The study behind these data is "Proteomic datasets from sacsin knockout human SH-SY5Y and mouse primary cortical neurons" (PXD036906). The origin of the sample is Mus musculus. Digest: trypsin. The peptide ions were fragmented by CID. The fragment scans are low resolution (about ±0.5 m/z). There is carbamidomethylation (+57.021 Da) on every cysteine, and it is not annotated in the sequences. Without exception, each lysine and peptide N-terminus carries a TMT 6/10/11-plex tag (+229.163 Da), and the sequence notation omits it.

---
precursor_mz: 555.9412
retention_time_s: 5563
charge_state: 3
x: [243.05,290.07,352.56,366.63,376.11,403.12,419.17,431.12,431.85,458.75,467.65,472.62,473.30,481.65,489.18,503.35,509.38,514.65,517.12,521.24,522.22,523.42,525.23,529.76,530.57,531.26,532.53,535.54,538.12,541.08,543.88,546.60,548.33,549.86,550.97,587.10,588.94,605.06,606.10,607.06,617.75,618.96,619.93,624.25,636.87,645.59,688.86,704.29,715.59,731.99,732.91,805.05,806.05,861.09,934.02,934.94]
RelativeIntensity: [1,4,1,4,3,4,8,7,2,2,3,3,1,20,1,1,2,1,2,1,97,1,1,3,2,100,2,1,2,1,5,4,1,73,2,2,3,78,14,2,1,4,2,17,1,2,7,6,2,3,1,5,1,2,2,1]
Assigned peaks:
mz,ion
290.07,y2 +DR
419.17,y3 +E
605.06,y4 +W
805.05,y6 +TV
403.12,y6^2
467.65,y7^2 +E
618.96,b4
861.09,b6 +LE
431.12,b6^2
481.65,b7^2 +T
531.26,b8^2 +V
624.25,b9^2 +W
688.86,b10^2 +E
472.62,b7-H2O^2
522.22,b8-H2O^2
549.86,parent-H2O^3
606.10,y4+i
619.93,b4+i
806.05,y6+i
Possible sequences: {"ASCALETVWEDR": 0.99}
Elemental formula: C68[13C]4H113N18[15N]O24S | Theoretical neutral mass: 1664.8031 Da | Precursor error: -0.8 ppm | Explained intensity: 86% | Bonds covered: 7 of 11 | Precursor neutral mass: 1664.802 Da